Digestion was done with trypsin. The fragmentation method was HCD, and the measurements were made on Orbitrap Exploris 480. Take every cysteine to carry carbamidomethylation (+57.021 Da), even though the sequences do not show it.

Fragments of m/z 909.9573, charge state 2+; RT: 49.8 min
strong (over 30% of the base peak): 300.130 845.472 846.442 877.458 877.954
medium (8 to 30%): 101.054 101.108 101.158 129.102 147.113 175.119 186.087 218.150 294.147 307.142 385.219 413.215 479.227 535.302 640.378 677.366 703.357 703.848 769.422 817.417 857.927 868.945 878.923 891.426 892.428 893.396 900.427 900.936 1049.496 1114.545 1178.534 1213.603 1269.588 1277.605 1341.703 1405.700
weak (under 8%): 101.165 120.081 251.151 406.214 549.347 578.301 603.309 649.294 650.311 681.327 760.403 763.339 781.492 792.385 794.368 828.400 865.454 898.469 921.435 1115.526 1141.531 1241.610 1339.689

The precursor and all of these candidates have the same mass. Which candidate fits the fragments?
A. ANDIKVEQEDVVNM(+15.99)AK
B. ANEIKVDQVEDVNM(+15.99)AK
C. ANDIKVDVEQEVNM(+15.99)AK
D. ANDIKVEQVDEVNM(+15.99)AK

ANDIKVEQEDVVNM(+15.99)AK (A). The b and y ions that match come to 16 for A, 10 for B, 11 for C and 14 for D.

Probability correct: 0.90
Identified fragments:
147.113  y1
218.150  y2
479.227  y4
578.301  y5
677.366  y6
792.385  y7
921.435  y8
1049.496  y9
1178.534  y10
1277.605  y11
1405.700  y12
703.357  y12^2
817.417  y14^2
186.087  b2
898.469  b8
1241.610  b11
129.102  y1-H2O
1114.545  y10-CH4SO
1341.703  y12-CH4SO
1213.603  a11
877.954  p-CH4SO^2
900.936  p-H2O^2
101.108  imm. K